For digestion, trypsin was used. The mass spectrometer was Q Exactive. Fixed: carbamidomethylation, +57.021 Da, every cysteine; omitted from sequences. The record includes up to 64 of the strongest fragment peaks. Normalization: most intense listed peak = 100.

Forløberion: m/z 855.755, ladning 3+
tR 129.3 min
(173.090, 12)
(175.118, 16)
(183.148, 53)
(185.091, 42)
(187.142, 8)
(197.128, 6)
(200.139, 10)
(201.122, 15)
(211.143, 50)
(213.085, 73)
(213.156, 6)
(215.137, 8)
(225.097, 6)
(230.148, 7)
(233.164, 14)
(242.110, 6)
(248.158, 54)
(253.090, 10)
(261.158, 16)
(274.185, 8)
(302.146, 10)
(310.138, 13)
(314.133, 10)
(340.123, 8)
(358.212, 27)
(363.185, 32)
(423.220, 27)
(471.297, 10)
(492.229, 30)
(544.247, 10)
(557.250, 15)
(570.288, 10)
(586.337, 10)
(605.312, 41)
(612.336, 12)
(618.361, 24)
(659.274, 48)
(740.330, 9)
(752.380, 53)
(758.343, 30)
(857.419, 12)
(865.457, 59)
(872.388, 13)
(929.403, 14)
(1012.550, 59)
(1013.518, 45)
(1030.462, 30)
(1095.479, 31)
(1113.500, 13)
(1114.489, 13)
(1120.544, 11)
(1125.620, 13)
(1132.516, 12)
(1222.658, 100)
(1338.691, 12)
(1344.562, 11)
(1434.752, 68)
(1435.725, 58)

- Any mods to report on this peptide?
  Modifications to report: none.

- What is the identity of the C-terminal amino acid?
  K = lysine.

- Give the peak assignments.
  248.16 → y2
363.19 → y3
492.23 → y4
605.31 → y5
752.38 → y6
865.46 → y7
1012.55 → y8
1125.62 → y9
1222.66 → y10
1434.75 → y12
173.09 → b2
544.25 → b5
659.27 → b6
758.34 → b7
872.39 → b8
929.40 → b9
1030.46 → b10
230.15 → y2-H2O
302.15 → b3-H2O
740.33 → b7-H2O
1113.50 → b11-H2O
1114.49 → b11-NH3
557.25 → b11-H2O++
183.15 → int. PL-CO
185.09 → int. PD-CO
211.14 → int. PL
213.09 → int. PD
225.10 → int. SH
233.16 → int. LF-CO
253.09 → int. HD
261.16 → int. LF
310.14 → int. PDP
314.13 → int. TPD
340.12 → int. SHD
358.21 → int. PLF
423.22 → int. PDPL
471.30 → int. PLFL
570.29 → int. PDPLF
618.36 → int. PLFLF

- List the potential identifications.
  ATFSHDVNGTTPDPLFLFLEDTK (prob. 0.99)

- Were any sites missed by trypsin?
  None.

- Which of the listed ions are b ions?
  b2, b5, b6, b7, b8, b9 and b10.

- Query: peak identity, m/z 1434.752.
  m/z 1434.752, ion y12, the last 12 residues (PDPLFLFLEDTK), charge 1+.